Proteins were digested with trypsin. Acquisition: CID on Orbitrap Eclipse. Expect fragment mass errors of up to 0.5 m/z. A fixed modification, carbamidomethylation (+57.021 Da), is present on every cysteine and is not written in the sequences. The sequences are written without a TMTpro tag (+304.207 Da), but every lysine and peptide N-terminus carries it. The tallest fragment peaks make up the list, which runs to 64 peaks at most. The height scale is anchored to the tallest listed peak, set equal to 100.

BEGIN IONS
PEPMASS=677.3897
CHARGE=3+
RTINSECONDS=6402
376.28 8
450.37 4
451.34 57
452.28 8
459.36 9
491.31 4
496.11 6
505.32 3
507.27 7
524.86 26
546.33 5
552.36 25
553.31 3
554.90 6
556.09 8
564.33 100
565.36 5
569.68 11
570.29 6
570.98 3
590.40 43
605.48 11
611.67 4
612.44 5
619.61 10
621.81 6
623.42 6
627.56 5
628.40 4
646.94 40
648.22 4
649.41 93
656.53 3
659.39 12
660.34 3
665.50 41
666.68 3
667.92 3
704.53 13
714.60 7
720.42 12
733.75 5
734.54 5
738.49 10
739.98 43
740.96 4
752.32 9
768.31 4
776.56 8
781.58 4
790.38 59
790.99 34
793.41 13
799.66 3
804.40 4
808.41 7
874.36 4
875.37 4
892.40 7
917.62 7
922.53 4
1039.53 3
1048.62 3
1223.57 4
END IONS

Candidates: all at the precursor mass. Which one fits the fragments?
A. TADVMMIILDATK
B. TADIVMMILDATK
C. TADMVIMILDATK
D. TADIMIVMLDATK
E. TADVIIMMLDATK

E
Matched b and y ion counts: 5 for A, 6 for B, 5 for C, 7 for D and 9 for E.

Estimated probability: 0.99
Matched peaks:
y1: 451.34
y2: 552.36
y3: 623.42
y4: 738.49
b5: 804.40
b6: 917.62
b7: 1048.62
b7²⁺: 524.86
b8²⁺: 590.40
b9²⁺: 646.94
b10²⁺: 704.53
b11²⁺: 739.98
b12²⁺: 790.38
a3: 564.33
a5: 776.56
b6²⁺ or b2-H2O: 459.36
y3-H2O or y8-NH3²⁺: 605.48
y4-H2O or y10²⁺: 720.42
y1+i: 452.28
y2+i: 553.31